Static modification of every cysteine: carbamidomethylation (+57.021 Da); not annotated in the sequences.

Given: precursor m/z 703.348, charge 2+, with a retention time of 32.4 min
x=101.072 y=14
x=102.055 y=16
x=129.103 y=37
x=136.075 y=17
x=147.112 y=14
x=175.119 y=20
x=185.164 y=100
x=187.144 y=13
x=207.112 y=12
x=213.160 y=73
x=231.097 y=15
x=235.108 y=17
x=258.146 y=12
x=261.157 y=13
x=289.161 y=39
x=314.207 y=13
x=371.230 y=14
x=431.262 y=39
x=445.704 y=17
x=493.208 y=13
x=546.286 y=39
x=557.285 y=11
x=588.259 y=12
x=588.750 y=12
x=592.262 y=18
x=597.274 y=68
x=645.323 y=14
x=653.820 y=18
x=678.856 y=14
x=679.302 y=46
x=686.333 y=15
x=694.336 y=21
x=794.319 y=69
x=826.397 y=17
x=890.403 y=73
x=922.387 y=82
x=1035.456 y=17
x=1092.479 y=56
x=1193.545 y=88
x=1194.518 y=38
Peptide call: VLTGLQDSSTDNR
Conf.: 0.99
Alternative assignments: nothing close
Matched intensity: 63%; Bond coverage: 10 of 12; Protein's organism: Homo sapiens; Precursor neutral mass: 1404.681 Da; Residues the ladder does not order: S9-D11
Annotation: 101.072 = imm. Q, 175.119 = y1, 185.164 = a2, 213.160 = b2, 289.161 = y2, 314.207 = b3, 371.230 = b4, 588.259 = y11-18^2+, 588.750 = y11-17^2+, 592.262 = y5, 597.274 = y11^2+, 653.820 = y12^2+, 679.302 = y6, 694.336 = prec-18^2+, 794.319 = y7, 922.387 = y8, 1035.456 = y9, 1092.479 = y10, 1193.545 = y11

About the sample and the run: Material from Homo sapiens was analysed. Experimental condition: strain: U2OS; treatment: untreated; time: 0 h; extract: His10-SUMO-2 conjugate purification (denaturing). Frag. method: HCD.